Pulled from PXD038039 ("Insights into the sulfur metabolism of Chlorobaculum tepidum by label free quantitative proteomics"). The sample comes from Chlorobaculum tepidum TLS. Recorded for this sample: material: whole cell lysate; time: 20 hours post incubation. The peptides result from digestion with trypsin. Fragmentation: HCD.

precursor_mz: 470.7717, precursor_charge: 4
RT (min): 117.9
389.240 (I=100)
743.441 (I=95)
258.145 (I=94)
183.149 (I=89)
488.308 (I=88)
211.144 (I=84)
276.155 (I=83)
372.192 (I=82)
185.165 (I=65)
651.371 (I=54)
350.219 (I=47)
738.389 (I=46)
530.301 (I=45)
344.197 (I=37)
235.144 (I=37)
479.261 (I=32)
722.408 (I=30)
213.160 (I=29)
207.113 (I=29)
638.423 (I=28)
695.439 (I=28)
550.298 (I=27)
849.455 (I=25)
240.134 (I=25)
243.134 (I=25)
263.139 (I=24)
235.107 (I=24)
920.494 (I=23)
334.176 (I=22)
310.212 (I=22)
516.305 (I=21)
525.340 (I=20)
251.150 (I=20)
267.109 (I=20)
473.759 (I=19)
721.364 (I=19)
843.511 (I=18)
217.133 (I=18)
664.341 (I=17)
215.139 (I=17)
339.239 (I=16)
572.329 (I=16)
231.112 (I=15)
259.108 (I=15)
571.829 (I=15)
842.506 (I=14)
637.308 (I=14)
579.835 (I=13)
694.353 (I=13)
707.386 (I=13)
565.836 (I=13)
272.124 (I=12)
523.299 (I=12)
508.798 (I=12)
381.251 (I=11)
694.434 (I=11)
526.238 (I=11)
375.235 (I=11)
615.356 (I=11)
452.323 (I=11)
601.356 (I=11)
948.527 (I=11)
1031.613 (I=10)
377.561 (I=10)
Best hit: VLHEANGKPLVAYVIEK (prob. 0.99)
Mods: none; Chemical formula: C87H142N22O24; Calculated monoisotopic mass: 1879.0567 Da; Precursor error: +0.5 ppm; Share of listed intensity explained: 67%; Bonds covered: 14 of 16; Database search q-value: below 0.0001; Species: Chlorobaculum tepidum; Measured neutral mass: 1879.058 Da; Stretches of unproven order: V1-L2, E16-K17
Peaks accounted for: 389.240: y3, 258.145: y2-H2O, 183.149: internal PL-CO, 488.308: y4, 211.144: internal PL, 276.155: y2, 185.165: a2, 651.371: y5, 350.219: b3, 530.301: b10 2+, 235.144: internal YV-CO, 479.261: b4, 722.408: y6, 213.160: b2, 207.113: internal AY-CO, 550.298: b5, 849.455: b8, 240.134: b4 2+, 243.134: internal IE, 263.139: internal YV, 235.107: internal AY, 334.176: internal VAY, 310.212: internal PLV, 516.305: y9 2+, 251.150: internal LH, 267.109: internal HE, 473.759: b9 2+, 721.364: b7, 664.341: b6, 215.139: internal IE-CO, 339.239: internal KPL, 579.835: b11 2+, 381.251: internal PLVA, 615.356: b12 2+, 1031.613: y9